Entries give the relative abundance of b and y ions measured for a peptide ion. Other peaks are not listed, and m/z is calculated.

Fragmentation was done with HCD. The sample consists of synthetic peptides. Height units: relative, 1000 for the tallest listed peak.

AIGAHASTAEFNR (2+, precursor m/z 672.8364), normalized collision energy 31
(175.119, 167) (y1)
(185.128, 125) (b2)
(242.150, 333) (b3)
(289.162, 42) (y2)
(313.187, 83) (b4)
(436.230, 167) (y3)
(450.246, 333) (b5)
(516.747, 1000) (y9++)
(521.283, 292) (b6)
(552.265, 167) (y10++)
(565.273, 83) (y4)
(580.776, 667) (y11++)
(608.315, 83) (b7)
(636.310, 167) (y5)
(637.318, 208) (y12++)
(737.358, 208) (y6)
(824.390, 833) (y7)
(895.427, 1000) (y8)
(909.442, 83) (b10)
(1032.486, 375) (y9)
(1160.544, 250) (y11)

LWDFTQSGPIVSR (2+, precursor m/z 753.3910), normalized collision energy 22
(175.119, 60) (y1)
(262.151, 440) (y2)
(300.171, 620) (b2)
(361.219, 290) (y3)
(415.198, 500) (b3)
(546.296, 30) (y10++)
(562.266, 170) (b4)
(571.356, 240) (y5)
(603.809, 40) (y11++)
(628.378, 580) (y6)
(663.314, 180) (b5)
(696.849, 250) (y12++)
(715.410, 760) (y7)
(791.372, 200) (b6)
(843.468, 530) (y8)
(878.404, 170) (b7)
(935.426, 70) (b8)
(944.516, 610) (y9)
(1091.584, 340) (y10)
(1145.563, 120) (b10)
(1206.611, 1000) (y11)
(1244.631, 180) (b11)
(1331.663, 30) (b12)

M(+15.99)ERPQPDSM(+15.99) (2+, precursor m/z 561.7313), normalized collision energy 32
(166.053, 400) (y1)
(253.085, 510) (y2)
(329.652, 60) (b5++)
(368.112, 40) (y3)
(433.186, 150) (b3)
(435.692, 50) (b7++)
(465.165, 550) (y4)
(530.239, 40) (b4)
(658.298, 1000) (b5)
(690.276, 50) (y6)
(870.377, 520) (b7)
(957.409, 200) (b8)

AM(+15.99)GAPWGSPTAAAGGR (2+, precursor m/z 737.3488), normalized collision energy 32
(219.080, 160) (b2)
(276.101, 610) (b3)
(289.162, 40) (y3)
(347.138, 220) (b4)
(360.199, 50) (y4)
(431.236, 40) (y5)
(502.273, 20) (y6)
(515.757, 20) (y11++)
(564.283, 380) (y12++)
(599.802, 20) (y13++)
(603.321, 10) (y7)
(630.270, 20) (b6)
(687.292, 10) (b7)
(700.374, 320) (y8)
(774.324, 20) (b8)
(787.406, 120) (y9)
(844.427, 400) (y10)
(1030.506, 120) (y11)
(1127.559, 1000) (y12)
(1198.596, 10) (y13)
(1255.618, 100) (y14)

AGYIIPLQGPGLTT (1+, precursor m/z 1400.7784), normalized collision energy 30
(221.113, 10) (y2)
(292.129, 390) (b3)
(405.213, 490) (b4)
(488.271, 390) (y5)
(518.297, 140) (b5)
(545.293, 410) (y6)
(615.350, 100) (b6)
(673.352, 220) (y7)
(728.434, 40) (b7)
(786.436, 30) (y8)
(856.493, 90) (b8)
(883.488, 1000) (y9)
(913.514, 60) (b9)
(996.572, 120) (y10)
(1067.588, 20) (b11)
(1180.672, 30) (b12)

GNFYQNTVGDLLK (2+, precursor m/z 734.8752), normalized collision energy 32
(147.113, 240) (y1)
(172.072, 1000) (b2)
(260.197, 210) (y2)
(319.140, 860) (b3)
(373.281, 240) (y3)
(482.203, 60) (b4)
(488.308, 120) (y4)
(494.277, 30) (y9++)
(545.329, 660) (y5)
(575.809, 20) (y10++)
(610.262, 30) (b5)
(644.398, 320) (y6)
(745.445, 330) (y7)
(859.488, 710) (y8)
(987.547, 460) (y9)
(1150.610, 420) (y10)
(1297.679, 60) (y11)

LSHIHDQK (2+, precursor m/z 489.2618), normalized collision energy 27
(147.113, 440) (y1)
(201.123, 90) (b2)
(275.171, 640) (y2)
(338.182, 370) (b3)
(352.180, 20) (b6++)
(389.204, 1000) (y6++)
(390.198, 150) (y3)
(416.209, 90) (b7++)
(432.720, 570) (y7++)
(451.266, 200) (b4)
(527.257, 360) (y4)
(588.325, 90) (b5)
(640.341, 310) (y5)
(703.352, 720) (b6)
(777.400, 150) (y6)
(831.411, 120) (b7)
(864.432, 90) (y7)

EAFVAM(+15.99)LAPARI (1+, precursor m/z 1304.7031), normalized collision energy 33
(201.087, 194) (b2)
(288.203, 274) (y2)
(348.155, 1000) (b3)
(447.224, 629) (b4)
(456.293, 709) (y4)
(518.261, 548) (b5)
(527.330, 661) (y5)
(640.414, 742) (y6)
(778.380, 274) (b7)